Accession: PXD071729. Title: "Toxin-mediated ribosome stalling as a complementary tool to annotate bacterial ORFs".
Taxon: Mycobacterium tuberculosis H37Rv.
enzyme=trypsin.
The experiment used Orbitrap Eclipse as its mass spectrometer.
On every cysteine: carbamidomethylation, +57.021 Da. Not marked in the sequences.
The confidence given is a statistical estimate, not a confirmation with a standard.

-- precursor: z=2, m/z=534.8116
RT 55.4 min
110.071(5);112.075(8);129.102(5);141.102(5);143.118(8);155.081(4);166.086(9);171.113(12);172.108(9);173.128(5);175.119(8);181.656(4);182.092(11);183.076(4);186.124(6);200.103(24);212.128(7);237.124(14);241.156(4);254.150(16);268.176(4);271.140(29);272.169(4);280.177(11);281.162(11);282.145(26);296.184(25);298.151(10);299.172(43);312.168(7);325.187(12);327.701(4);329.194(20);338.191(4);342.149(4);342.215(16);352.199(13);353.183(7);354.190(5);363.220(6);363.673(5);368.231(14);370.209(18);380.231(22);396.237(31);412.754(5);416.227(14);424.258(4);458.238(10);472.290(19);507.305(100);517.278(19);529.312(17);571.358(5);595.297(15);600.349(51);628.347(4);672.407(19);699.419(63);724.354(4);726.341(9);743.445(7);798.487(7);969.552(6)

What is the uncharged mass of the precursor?
In daltons, 1067.609, from (m/z − 1.00728) × 2.

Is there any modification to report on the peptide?
The answer is no.

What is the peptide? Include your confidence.
VGNVVALSPGR (confidence 99%)

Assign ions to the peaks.
129.102 = a2, 175.119 = y1, 271.140 = b3, 312.168 = y3-NH3, 329.194 = y3, 342.215 = a4, 352.199 = b4-H2O, 353.183 = b4-NH3, 370.209 = b4, 416.227 = y4, 529.312 = y5, 600.349 = y6, 699.419 = y7, 798.487 = y8, 969.552 = y10

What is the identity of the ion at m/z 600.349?
m/z 600.349 is identified as y6, representing the last 6 residues (ALSPGR), charge 1+.

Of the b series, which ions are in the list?
b3 and b4.

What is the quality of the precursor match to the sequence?
-0.1 ppm, based on a calculated m/z of 534.8116.